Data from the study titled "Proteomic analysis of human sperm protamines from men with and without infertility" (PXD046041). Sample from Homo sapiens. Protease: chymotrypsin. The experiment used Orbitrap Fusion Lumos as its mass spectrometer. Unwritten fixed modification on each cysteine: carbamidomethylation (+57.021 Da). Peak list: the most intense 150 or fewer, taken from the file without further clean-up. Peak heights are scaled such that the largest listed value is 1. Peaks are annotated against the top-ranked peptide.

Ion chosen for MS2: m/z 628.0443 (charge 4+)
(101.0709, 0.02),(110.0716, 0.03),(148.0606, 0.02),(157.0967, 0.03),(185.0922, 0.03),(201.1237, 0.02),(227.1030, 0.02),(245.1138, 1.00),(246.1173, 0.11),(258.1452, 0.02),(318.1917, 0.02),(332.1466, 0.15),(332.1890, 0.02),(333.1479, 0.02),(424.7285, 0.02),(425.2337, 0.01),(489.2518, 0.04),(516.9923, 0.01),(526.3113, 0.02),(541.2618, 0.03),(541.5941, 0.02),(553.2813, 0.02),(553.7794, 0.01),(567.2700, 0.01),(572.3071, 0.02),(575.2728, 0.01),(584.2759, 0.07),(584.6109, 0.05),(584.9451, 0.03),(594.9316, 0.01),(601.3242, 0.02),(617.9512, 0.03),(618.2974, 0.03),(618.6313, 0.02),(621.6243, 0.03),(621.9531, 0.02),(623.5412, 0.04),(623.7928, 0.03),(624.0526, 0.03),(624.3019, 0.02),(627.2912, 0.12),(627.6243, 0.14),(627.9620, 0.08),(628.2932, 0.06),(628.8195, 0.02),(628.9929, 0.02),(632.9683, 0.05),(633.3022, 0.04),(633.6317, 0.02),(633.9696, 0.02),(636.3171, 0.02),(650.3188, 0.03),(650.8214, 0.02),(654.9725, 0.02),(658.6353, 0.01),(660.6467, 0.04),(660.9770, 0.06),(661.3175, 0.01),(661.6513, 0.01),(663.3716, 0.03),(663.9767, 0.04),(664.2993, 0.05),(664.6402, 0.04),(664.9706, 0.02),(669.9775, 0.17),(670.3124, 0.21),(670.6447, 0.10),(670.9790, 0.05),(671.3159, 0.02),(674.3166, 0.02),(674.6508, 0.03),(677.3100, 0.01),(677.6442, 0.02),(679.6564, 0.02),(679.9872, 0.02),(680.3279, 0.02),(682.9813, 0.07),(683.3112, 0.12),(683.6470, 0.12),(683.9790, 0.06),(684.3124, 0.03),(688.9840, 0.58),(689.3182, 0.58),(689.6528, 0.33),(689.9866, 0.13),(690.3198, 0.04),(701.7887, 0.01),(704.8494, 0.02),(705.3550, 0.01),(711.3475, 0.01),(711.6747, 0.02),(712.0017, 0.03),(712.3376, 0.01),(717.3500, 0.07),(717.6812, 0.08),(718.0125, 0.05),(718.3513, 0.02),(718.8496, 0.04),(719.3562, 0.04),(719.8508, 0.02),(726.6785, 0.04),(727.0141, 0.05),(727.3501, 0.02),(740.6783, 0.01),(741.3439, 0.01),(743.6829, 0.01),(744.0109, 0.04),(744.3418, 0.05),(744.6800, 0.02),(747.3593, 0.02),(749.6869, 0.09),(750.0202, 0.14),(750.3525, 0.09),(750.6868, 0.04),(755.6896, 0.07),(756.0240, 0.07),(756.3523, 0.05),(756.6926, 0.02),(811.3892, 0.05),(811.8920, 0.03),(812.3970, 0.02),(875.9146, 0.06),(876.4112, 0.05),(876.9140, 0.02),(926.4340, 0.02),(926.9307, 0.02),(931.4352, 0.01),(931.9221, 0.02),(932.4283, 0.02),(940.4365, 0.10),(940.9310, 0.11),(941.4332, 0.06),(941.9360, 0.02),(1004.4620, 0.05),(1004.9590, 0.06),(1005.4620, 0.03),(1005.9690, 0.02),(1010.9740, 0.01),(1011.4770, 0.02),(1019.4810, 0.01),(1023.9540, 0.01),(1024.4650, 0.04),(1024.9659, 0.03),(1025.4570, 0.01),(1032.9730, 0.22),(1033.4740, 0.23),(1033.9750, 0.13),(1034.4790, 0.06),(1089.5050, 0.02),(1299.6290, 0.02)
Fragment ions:
- 101.0709: Q immonium
- 110.0716: H immonium
- 148.0606: y1+
- 157.0967: internal SP-CO
- 185.0922: internal SP
- 201.1237: internal LS
- 227.1030: y2-H2O+
- 245.1138: y2+
- 246.1173: y2+ 13C
- 258.1452: internal GLS
- 332.1466: y3+
- 332.1890: b5++
- 333.1479: y3+ 13C
- 424.7285: b7++
- 425.2337: b7++ 13C
- 489.2518: b8++
- 526.3113: b4+
- 541.2618: b14+++
- 541.5941: b14+++ 13C
- 553.2813: b9++
- 553.7794: b9++ 13C
- 584.2759: b15+++
- 584.6109: b15+++ 13C
- 584.9451: b15+++ 13C2
- 623.5412: prec-H2O++++
- 623.7928: prec-NH3++++
- 650.3188: b11++
- 650.8214: b11++ 13C
- 663.3716: b5+
- 669.9775: b17+++
- 670.3124: b17+++ 13C
- 670.6447: b17+++ 13C2
- 670.9790: b17+++ 13C3
- 688.9840: b18+++
- 689.3182: b18+++ 13C
- 689.6528: b18+++ 13C2
- 689.9866: b18+++ 13C3
- 718.8496: b12++
- 719.3562: b12++ 13C
- 726.6785: b19+++
- 727.0141: b19+++ 13C
- 727.3501: b19+++ 13C2
- 741.3439: y7-H2O+
- 747.3593: b13++
- 755.6896: b20+++
- 756.0240: b20+++ 13C
- 756.3523: b20+++ 13C2
- 756.6926: b20+++ 13C3
- 811.3892: b14++
- 811.8920: b14++ 13C
- 812.3970: b14++ 13C2
- 875.9146: b15++
- 876.4112: b15++ 13C
- 876.9140: b15++ 13C2
- 931.4352: b16-H2O++
- 931.9221: b16-NH3++
- 932.4283: b16-NH3++ 13C
- 940.4365: b16++
- 940.9310: b16++ 13C
- 941.4332: b16++ 13C2
- 941.9360: b16++ 13C3
- 1004.4620: b17++
- 1004.9590: b17++ 13C
- 1005.4620: b17++ 13C2
- 1005.9690: b17++ 13C3
- 1024.4650: b18-NH3++
- 1024.9659: b18-NH3++ 13C
- 1032.9730: b18++
- 1033.4740: b18++ 13C
- 1033.9750: b18++ 13C2
- 1034.4790: b18++ 13C3
- 1089.5050: b19++
- 1299.6290: b11+
Likeliest peptide: RQQLHGQEQGHHGQEEQGLSPE
Confidence in the match: 0.99
PTMs: none; Calculated monoisotopic mass: 2508.1490 Da; Error: -0.4 ppm; Share of listed intensity explained: 69%; Protein: Protamine-2 (PRM2, P04554); Observed mass: 2508.148 Da